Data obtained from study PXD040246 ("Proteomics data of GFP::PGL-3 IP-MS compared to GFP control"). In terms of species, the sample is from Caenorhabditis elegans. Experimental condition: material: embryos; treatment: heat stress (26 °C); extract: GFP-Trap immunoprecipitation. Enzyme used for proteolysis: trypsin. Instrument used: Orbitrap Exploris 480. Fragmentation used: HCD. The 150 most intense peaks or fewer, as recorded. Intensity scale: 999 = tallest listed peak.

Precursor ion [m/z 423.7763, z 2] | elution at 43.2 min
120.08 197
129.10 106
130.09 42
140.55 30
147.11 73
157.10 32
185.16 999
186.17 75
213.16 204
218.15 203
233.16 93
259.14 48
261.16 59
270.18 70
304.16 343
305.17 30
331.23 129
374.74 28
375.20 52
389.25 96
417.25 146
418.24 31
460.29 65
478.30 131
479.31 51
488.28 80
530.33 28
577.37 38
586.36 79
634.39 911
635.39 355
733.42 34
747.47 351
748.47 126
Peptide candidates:
  VLGVFLAK | secure
Modified residues: none
Formula: C42H71N9O9
Error: +0.7 ppm
Explained intensity: 91%
Bond coverage: 7 of 7
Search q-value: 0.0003
Order taken from the database: none
Ion assignments:
185.16 a2
634.39 y6
635.39 y6 13C
747.47 y7
304.16 GVF internal
213.16 b2
218.15 y2
120.08 immonium F
417.25 LGVF internal
478.30 y4
331.23 y3
748.47 y7 13C
129.10 y1-H2O
233.16 FL-CO internal
186.17 a2 13C
147.11 y1
270.18 b3
460.29 y4-H2O
261.16 FL internal
479.31 y4 13C
130.09 y1-NH3
577.37 y5
157.10 GV internal
305.17 GVF internal 13C